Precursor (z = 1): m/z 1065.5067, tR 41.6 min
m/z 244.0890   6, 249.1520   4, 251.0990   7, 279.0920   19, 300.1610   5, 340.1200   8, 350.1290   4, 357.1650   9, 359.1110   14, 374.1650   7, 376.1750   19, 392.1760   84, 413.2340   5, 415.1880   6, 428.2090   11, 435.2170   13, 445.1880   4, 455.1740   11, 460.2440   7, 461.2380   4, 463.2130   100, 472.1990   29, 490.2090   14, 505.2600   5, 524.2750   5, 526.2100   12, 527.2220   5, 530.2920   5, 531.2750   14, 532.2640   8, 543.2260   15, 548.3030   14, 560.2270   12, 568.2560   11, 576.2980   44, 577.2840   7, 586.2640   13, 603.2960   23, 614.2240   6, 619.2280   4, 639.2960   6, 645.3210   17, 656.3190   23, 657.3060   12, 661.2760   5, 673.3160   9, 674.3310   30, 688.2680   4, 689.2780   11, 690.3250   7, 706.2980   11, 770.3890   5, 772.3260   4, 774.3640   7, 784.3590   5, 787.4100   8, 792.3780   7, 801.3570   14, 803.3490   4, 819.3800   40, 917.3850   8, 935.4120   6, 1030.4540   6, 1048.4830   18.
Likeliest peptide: DYIALNEDL - 75%; or DYLALNEDL - 25%
The sequence fits with Ile and with Leu.
What each peak is for the first candidate: 244.0890 [internal NE], 251.0990 [a2], 279.0920 [b2], 359.1110 [internal NED], 376.1750 [y3], 392.1760 [b3], 428.2090 [internal ALNE], 435.2170 [a4], 463.2130 [b4], 472.1990 [y4-H2O], 490.2090 [y4], 548.3030 [a5], 576.2980 [b5], 586.2640 [y5-NH3], 603.2960 [y5], 656.3190 [y6-H2O], 657.3060 [y6-NH3], 673.3160 [b6-NH3], 674.3310 [y6], 690.3250 [b6], 770.3890 [y7-NH3], 787.4100 [y7], 801.3570 [b7-H2O], 819.3800 [b7], 917.3850 [b8-NH3], 1048.4830 [precursor-NH3]

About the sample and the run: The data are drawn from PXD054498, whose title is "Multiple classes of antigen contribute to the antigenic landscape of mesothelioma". Sample species: Homo sapiens. Recorded for this sample: material: pleural effusion cells; clinical group: epithelioid malignant pleural mesothelioma; extract: HLA class I peptides (W6/32 immunoprecipitation). A protease was not used on the sample before the peptides were measured. The instrument was Bruker Daltonics timsTOF series.